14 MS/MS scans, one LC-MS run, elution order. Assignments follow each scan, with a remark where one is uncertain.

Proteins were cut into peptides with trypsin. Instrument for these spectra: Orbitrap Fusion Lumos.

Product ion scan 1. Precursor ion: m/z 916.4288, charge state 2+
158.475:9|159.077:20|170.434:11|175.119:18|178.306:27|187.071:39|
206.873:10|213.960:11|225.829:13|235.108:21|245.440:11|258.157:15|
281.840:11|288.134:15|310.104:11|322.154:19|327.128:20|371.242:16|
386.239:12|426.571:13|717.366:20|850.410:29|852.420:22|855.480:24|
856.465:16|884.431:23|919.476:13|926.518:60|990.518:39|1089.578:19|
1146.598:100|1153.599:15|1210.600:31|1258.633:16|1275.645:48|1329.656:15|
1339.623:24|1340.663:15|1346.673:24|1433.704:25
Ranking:
- GEFSADAYANNQKIM[Oxidation]R isolated at M+1 (confidence 90%)
Formula: C77H119N23O27S; Share of listed intensity explained: 45%; Observed mass: 1830.843 Da (M+1 peak); Stretches of unproven order: G1-E2, F3-A5, D6-Y8, N10-I14
Fragment ions:
ion	m/z
y1	175.119
y2	322.154
y7	919.476
y8	990.518
y11	1339.623
b2	187.071
y2-CH4SO	258.157
y3-CH4SO	371.242
y7-CH4SO	855.480
y8-CH4SO	926.518
y9-CH4SO	1089.578
y11-CH4SO	1275.645
y12-CH4SO	1346.673
y13-CH4SO	1433.704
a2	159.077

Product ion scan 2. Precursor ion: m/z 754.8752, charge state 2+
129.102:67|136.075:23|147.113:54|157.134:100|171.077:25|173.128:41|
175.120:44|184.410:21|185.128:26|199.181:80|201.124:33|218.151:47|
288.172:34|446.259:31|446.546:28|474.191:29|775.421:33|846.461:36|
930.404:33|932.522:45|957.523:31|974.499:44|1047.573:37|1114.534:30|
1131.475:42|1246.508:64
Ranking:
- AIDSM[Oxidation]QASLEVEAK isolated at M+1 (confidence 55%)
- ALDSM[Oxidation]QASLEVEAK isolated at M+1 (confidence 40%)
The sequence fits with Ile and with Leu.
Observed mass: 1507.736 Da (M+1 peak)
Fragment ions (top candidate):
ion	m/z
y1	147.113
y2	218.151
y4	446.259
y7	775.421
y8	846.461
y9	974.499
b2	185.128
y1-H2O	129.102
y2-NH3	201.124
a2	157.134

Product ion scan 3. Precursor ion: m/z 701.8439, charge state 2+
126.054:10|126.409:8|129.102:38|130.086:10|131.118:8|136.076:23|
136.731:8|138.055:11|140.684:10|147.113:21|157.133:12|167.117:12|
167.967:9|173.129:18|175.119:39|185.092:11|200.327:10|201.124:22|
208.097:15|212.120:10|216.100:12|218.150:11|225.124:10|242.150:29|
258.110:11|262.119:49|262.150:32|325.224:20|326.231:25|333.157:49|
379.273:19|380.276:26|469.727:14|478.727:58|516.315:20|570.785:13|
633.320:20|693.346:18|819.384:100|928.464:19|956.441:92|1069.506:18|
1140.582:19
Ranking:
- FNALHGELEESR isolated at M+1 (confidence 99%)
Formula: C60H92N18O21; Share of listed intensity explained: 46%; Observed mass: 1401.673 Da (M+1 peak); Stretches of unproven order: F1-N2, G6-E7, L8-E10
Fragment ions:
ion	m/z
y1	175.119
y2	262.150
y5	633.320
y7	819.384
y8	956.441
y8++	478.727
y10++	570.785
b2	262.119
b3	333.157

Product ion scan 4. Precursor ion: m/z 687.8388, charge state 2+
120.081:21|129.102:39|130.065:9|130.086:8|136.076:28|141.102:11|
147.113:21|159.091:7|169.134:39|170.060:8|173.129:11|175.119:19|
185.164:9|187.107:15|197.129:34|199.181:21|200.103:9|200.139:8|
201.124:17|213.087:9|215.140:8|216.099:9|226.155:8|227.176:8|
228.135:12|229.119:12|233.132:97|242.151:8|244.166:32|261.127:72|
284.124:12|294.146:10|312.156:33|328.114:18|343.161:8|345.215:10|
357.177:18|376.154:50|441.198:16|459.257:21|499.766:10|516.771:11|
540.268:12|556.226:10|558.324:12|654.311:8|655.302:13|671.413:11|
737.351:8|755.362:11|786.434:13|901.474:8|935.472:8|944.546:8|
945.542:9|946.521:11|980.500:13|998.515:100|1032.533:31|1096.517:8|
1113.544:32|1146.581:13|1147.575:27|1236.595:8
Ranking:
- M[Oxidation]LDPDDLVNTPK isolated at M+1 (confidence 99%)
Formula: C58H96N14O22S; Share of listed intensity explained: 61%; Observed mass: 1373.663 Da (M+1 peak); Stretches of unproven order: M1-L2
Fragment ions:
ion	m/z
y1	147.113
y2	244.166
y3	345.215
y4	459.257
y5	558.324
y6	671.413
y7	786.434
y8	901.474
y9	998.515
y9++	499.766
y10	1113.544
b2	261.127
b3	376.154
y1-H2O	129.102
y1-NH3	130.086
y2-H2O	226.155
y9-H2O	980.500
y10-NH3	1096.517
b2-CH4SO	197.129
b3-CH4SO	312.156
a2	233.132
int. LD-CO	201.124
int. DP	213.087
int. NT	216.099
int. LD	229.119
int. DPD	328.114
int. LDPD	441.198
int. PDDLV	540.268
int. PDDLVN	654.311

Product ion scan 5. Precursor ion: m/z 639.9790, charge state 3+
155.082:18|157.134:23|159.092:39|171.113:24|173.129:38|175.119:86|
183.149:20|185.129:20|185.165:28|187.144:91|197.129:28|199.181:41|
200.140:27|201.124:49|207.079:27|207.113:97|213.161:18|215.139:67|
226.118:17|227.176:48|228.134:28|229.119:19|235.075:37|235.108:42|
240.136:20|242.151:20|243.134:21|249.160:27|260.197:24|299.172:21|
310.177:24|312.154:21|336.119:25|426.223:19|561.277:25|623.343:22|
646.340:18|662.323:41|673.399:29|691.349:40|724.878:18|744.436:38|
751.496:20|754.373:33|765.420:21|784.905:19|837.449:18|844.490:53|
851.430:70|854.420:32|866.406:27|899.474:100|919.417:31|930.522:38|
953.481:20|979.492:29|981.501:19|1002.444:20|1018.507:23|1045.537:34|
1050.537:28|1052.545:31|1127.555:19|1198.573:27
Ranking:
- YADGPSKAEFPMFESLK isolated at M+1 (confidence 99%)
Formula: C88H129N19O27S; Share of listed intensity explained: 18%; Observed mass: 1916.915 Da (M+1 peak); Stretches of unproven order: Y1-A2, D3-K7, F13-S15, L16-K17
Fragment ions:
ion	m/z
y2	260.197
y5	623.343
y6	754.373
y7	851.430
y7++	426.223
y9	1127.555
y10	1198.573
b2	235.108
b9	919.417
a2	207.113

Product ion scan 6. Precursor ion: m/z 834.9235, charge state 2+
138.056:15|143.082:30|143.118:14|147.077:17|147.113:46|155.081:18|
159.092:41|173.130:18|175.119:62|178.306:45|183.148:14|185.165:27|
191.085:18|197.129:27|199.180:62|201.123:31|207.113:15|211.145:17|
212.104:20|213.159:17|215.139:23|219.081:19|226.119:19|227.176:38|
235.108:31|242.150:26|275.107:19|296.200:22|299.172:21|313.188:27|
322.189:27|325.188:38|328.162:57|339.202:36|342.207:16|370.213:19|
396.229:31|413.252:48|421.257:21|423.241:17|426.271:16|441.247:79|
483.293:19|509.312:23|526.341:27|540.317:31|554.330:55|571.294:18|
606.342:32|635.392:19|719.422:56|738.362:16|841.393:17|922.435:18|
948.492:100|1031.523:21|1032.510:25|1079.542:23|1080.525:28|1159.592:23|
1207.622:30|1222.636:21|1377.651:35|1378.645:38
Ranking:
- IISM[Oxidation]QMGGDLGQVFR isolated at M+1 (confidence 85%)
- IISMQM[Oxidation]GGDLGQVFR isolated at M+1 (confidence 10%)
The peaks do not settle the modification site.
Formula: C71H118N20O22S2; Share of listed intensity explained: 26%; Observed mass: 1667.832 Da (M+1 peak); Stretches of unproven order: S3-Q5, G7-D9, G11-Q12
Fragment ions (top candidate):
ion	m/z
y1	175.119
y2	322.189
y3	421.257
y5	606.342
y6	719.422
y9	948.492
y10	1079.542
b2	227.176
b3-H2O	296.200
b5-H2O	571.294
a2	199.180
int. LGQ	299.172

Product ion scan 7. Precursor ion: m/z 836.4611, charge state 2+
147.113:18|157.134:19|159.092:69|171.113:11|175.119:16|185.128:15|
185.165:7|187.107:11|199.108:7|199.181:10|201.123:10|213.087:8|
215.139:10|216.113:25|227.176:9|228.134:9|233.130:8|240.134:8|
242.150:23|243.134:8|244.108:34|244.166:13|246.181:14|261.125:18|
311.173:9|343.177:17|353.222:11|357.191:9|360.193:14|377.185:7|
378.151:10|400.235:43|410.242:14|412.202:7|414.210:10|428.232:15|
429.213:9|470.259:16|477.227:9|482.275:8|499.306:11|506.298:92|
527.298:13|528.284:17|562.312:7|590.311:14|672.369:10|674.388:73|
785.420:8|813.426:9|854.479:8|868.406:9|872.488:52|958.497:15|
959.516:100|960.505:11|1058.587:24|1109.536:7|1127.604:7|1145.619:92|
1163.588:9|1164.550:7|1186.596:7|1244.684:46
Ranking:
- ALGWVSVSPTPAPYVK (confidence 99%)
Formula: C80H122N18O21; Share of listed intensity explained: 74%; Observed mass: 1670.908 Da; Stretches of unproven order: A1-L2, P9-T10, P11-A12, P13-Y14
Fragment ions:
ion	m/z
y1	147.113
y2	246.181
y4	506.298
y6	674.388
y8	872.488
y9	959.516
y10	1058.587
y11	1145.619
y12	1244.684
b2	185.128
b3	242.150
b4	428.232
b5	527.298
y8-H2O	854.479
y11-H2O	1127.604
a2	157.134
a4	400.235
a5	499.306
int. LG	171.113
int. VS	187.107
int. PT	199.108
int. GW-CO	216.113
int. PY-CO	233.130
int. GW	244.108
int. PY	261.125
int. GWV	343.177
int. LGW	357.191
int. PYV	360.193
int. PAPY	429.213
int. PAPYV	528.284
W immonium	159.092

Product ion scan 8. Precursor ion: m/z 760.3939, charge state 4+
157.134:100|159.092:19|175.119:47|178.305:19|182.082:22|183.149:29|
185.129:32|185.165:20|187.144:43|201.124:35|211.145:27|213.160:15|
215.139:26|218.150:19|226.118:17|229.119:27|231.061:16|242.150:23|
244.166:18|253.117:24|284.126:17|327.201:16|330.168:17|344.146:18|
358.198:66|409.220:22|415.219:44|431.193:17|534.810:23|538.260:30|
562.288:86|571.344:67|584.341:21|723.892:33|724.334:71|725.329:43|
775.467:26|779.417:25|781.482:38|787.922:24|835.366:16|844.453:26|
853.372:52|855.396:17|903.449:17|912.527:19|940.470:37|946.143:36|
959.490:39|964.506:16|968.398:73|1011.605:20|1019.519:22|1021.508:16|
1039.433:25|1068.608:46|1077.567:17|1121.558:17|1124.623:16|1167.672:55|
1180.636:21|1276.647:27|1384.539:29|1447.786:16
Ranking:
- ALQEAHQQTLDDLQAEEDKVNTLTKAK isolated at M+1 (confidence 80%)
Observed mass: 3037.546 Da (M+1 peak)
Fragment ions:
ion	m/z
y2	218.150
y7	775.467
y13++	723.892
y14++	787.922
y17++	959.490
b2	185.129
y2-NH3	201.124
a2	157.134

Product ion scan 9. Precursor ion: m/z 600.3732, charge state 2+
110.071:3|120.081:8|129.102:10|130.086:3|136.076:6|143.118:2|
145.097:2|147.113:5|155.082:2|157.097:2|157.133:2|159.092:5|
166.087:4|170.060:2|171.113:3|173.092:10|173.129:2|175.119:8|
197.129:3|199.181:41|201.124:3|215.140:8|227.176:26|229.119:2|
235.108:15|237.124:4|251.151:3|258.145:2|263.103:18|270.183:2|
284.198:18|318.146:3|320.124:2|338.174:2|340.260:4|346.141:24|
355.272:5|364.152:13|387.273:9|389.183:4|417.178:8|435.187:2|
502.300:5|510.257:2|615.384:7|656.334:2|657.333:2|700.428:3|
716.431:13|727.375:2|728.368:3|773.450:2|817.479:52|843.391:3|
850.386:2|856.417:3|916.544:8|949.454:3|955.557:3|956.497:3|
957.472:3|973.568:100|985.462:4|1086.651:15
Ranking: none found
Observed mass: 1198.732 Da

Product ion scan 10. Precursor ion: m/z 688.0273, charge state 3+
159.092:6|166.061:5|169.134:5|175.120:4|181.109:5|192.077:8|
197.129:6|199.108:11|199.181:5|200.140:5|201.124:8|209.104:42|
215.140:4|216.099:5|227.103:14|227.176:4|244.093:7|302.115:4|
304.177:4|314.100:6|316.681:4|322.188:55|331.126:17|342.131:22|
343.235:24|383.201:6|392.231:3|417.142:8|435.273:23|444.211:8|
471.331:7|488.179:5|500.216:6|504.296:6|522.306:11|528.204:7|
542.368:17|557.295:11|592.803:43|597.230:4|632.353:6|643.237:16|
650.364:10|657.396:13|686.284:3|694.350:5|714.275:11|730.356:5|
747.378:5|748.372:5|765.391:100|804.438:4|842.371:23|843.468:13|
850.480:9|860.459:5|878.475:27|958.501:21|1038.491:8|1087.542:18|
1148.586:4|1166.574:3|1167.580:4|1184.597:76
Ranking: unidentified
Observed mass: 2061.060 Da

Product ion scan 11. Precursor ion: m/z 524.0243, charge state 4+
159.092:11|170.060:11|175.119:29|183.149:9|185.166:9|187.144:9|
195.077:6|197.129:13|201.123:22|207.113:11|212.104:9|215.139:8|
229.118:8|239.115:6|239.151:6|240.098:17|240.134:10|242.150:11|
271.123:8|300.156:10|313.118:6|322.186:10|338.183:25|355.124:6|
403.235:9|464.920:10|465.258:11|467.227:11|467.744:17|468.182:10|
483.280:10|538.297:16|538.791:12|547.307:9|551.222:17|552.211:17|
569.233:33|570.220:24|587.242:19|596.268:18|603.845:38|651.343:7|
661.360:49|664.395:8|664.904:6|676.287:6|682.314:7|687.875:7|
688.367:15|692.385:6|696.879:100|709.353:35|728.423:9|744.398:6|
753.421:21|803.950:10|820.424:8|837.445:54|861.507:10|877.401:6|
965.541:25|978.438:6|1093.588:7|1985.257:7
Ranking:
- QQDNTLADLQKKLEEYR isolated at M+1 (confidence 99%)
Formula: C89H146N26O32; Share of listed intensity explained: 75%; Observed mass: 2092.068 Da (M+1 peak); Stretches of unproven order: Q1-N4
Fragment ions:
ion	m/z
y1	175.119
y2	338.183
y3	467.227
y4	596.268
y5	709.353
y6	837.445
y7	965.541
y7++	483.280
y8	1093.588
y8++	547.307
y9++	603.845
y10++	661.360
y11++	696.879
y11+++	464.920
y12++	753.421
y13++	803.950
b5	587.242
y6-NH3	820.424
y8-H2O++	538.297
y8-NH3++	538.791
y11-H2O++	687.875
y11-NH3++	688.367
b2-H2O	239.115
b2-NH3	240.098
b3-NH3	355.124
b4-H2O	468.182
b5-H2O	569.233
b5-NH3	570.220
b6-H2O	682.314
int. TL-CO	187.144
int. TL-H2O	197.129
int. DL-CO	201.123
int. TL	215.139
int. DL	229.118
int. LQ	242.150
int. LAD	300.156
y11+++ M+1	465.258

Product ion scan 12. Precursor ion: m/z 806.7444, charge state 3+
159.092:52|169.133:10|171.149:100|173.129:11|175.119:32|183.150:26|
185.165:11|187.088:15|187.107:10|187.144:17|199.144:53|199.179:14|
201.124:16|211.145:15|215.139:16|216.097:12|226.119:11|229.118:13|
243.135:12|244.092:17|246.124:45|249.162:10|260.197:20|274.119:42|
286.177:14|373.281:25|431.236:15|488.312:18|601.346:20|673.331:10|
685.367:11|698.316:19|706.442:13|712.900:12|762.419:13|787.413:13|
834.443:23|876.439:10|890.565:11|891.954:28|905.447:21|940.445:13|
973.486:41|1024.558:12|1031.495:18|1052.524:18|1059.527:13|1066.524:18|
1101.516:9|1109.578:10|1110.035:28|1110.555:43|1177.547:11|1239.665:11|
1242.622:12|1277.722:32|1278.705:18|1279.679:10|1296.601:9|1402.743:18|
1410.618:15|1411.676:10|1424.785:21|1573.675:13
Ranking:
- VVSWYDNEFGYSNRVIDLLK isolated at M+1 (confidence 99%)
Formula: C112H165N27O33; Share of listed intensity explained: 53%; Observed mass: 2417.211 Da (M+1 peak); Stretches of unproven order: N7-E8, G10-I16, L19-K20
Fragment ions:
ion	m/z
y2	260.197
y3	373.281
y3++	187.144
y4	488.312
y11	1277.722
y12	1424.785
y12++	712.900
y14++	834.443
y15++	891.954
y16++	973.486
y17++	1066.524
y18++	1110.035
b2	199.144
b3	286.177
y18-NH3++	1101.516
a2	171.149
int. VS	187.107
int. ID-CO	201.124
int. NE-CO	216.097
int. ID	229.118
int. NE	244.092
int. SW-CO	246.124
int. SW	274.119
W immonium	159.092

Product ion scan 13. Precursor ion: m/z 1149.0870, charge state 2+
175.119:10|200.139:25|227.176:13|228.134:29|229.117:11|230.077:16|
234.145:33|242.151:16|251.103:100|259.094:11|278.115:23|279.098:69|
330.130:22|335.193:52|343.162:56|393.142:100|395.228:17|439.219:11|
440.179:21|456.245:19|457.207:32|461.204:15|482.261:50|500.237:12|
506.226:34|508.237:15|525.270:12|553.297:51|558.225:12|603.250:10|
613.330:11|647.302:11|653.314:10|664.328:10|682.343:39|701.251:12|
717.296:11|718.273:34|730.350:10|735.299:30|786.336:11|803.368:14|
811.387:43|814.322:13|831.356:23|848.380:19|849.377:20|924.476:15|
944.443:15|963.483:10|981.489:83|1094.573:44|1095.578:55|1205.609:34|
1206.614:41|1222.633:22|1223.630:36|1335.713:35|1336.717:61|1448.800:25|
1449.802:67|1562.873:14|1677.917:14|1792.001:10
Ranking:
- DYNLNDILLQ[Deamidated]LGIEEAFTSK (confidence 55%)
- DYNLNDILLQLGIEEAFTSK isolated at M+1 (confidence 35%)
Either deamidation, or the instrument picked a heavier isotope.
Observed mass: 2296.159 Da
Fragment ions (top candidate):
ion	m/z
y2	234.145
y3	335.193
y4	482.261
y5	553.297
y6	682.343
y7	811.387
y8	924.476
y9	981.489
y10	1094.573
y11	1223.630
y12	1336.717
y13	1449.802
y14	1562.873
y15	1677.917
b2	279.098
b3	393.142
b4	506.226
b6	735.299
b7	848.380
y6-H2O	664.328
y9-H2O	963.483
y11-H2O	1205.609
b5-NH3	603.250
b6-H2O	717.296
b6-NH3	718.273
b7-NH3	831.356
b8-NH3	944.443
a2	251.103
int. NL-CO	200.139
int. IL	227.176
int. NL	228.134
int. DI	229.117
int. ND	230.077
int. EE	259.094
int. YN	278.115
int. EEA	330.130
int. LND	343.162
int. LNDI	456.245
int. NLND	457.207
b7 M+1	849.377
y10 M+1	1095.578
y11-H2O M+1	1206.614

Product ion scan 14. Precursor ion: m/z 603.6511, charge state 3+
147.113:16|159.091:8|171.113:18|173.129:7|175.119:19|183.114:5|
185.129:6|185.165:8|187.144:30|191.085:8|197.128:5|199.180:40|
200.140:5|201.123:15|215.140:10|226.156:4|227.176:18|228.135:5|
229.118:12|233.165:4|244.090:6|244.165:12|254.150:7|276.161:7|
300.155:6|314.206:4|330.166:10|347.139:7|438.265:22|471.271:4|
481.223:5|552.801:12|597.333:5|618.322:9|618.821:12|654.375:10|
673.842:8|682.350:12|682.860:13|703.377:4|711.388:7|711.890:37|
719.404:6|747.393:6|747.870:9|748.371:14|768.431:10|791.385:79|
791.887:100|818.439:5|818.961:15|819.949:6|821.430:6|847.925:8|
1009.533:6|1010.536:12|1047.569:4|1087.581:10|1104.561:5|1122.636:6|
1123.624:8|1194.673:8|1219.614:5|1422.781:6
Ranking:
- IISMQMGGDLGQVFRR isolated at M+1 (confidence 99%)
Formula: C77H130N24O22S2; Share of listed intensity explained: 47%; Observed mass: 1807.931 Da (M+1 peak); Stretches of unproven order: G8-D9, L10-R15
Fragment ions:
ion	m/z
y1	175.119
y7++	438.265
y9	1047.569
y10++	552.801
y11++	618.322
y12++	682.350
y13++	747.870
y14++	791.385
y15++	847.925
b2	227.176
b3	314.206
y12-NH3++	673.842
a2	199.180
int. SMQ	347.139
y11++ M+1	618.821
y13++ M+1	748.371
y14++ M+1	791.887